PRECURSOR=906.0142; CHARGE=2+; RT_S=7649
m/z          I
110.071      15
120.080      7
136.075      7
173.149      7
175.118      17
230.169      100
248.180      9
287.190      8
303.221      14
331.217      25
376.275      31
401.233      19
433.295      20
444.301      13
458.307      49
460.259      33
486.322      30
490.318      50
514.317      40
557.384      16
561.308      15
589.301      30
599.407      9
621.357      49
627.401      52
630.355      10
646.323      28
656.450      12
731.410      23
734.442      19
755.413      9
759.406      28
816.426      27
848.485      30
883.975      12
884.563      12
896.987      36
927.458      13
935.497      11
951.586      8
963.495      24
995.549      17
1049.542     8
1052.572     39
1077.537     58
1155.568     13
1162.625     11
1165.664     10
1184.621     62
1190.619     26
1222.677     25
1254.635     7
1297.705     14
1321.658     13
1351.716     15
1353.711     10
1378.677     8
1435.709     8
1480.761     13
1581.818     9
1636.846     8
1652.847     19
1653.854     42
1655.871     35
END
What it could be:
#1 [TMT6plex]-GNILPINTEGN[Deamidated]IGIR (secure)
Modifications: a TMT 6/10/11-plex tag on the N-terminus and deamidation on N11
Chemical formula: C76[13C]4H136N21[15N]O25
Calculated monoisotopic mass: 1810.0152 Da
Intensity explained: 30%
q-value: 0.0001
Source protein: medium-chain acyl-CoA ligase (ACSM1, A0ABI7Z394)
Position in protein: 405-419
Measured neutral mass: 1810.014 Da
Peak annotations:
y1: 175.118
whole tag: 230.169
b1: 287.190
b2: 401.233
y4: 458.307
a3: 486.322
b3: 514.317
a4: 599.407
b4: 627.401
y6: 630.355
b7: 951.586
y11: 1184.621
y12: 1297.705
b11: 1353.711

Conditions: In terms of species, the sample is from Felis catus. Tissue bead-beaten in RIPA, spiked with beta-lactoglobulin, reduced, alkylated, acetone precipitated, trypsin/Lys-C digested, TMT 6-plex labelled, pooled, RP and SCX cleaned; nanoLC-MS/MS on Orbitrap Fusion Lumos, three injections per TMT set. The sample: material: kidney cortex. The protease here was trypsin. These spectra were measured on Orbitrap Fusion Lumos.